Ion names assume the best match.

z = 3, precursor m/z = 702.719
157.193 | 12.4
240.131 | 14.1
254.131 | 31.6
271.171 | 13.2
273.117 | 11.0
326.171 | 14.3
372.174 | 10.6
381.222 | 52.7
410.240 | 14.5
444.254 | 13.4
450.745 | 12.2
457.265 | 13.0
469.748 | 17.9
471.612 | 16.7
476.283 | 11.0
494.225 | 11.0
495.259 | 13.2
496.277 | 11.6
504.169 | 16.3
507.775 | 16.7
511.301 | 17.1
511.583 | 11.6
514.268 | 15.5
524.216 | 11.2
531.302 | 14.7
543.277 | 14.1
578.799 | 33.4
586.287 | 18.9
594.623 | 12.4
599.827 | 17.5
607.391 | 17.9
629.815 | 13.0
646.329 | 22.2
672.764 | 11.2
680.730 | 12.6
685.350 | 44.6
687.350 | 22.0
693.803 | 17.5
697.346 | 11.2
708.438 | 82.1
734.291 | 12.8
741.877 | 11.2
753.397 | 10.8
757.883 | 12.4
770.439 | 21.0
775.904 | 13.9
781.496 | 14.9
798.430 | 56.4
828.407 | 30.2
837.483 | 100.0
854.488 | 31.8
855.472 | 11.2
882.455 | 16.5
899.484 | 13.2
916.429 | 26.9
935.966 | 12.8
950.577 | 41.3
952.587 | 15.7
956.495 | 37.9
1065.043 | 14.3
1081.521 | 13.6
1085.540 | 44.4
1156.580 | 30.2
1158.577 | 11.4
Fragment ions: {"381.22": "y3 +PHK", "607.39": "y5 +IL", "708.44": "y6 +T", "837.48": "y7 +E", "950.58": "y8 +L", "511.30": "y9 2+ +A", "685.35": "b7", "798.43": "b8 +L", "899.48": "b9 +T", "956.50": "b10 +G", "1085.54": "b11 +E", "543.28": "b11 2+", "1156.58": "b12 +A", "578.80": "b12 2+", "410.24": "y7-H2O 2+", "240.13": "b2-H2O", "882.46": "b9-NH3", "469.75": "b10-H2O 2+", "741.88": "b15-NH3 2+", "770.44": "a8", "372.17": "ELE internal", "457.27": "LETI internal"}
Interpretation: KELEAGGLTGEALETILPHK
Conf.: confident
Molecular formula: C93H156N24O31; Observed mass: 2105.135 Da

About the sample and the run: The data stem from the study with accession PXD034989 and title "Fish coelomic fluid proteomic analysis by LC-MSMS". The peptides result from digestion with trypsin. The measurements were made on timsTOF Pro.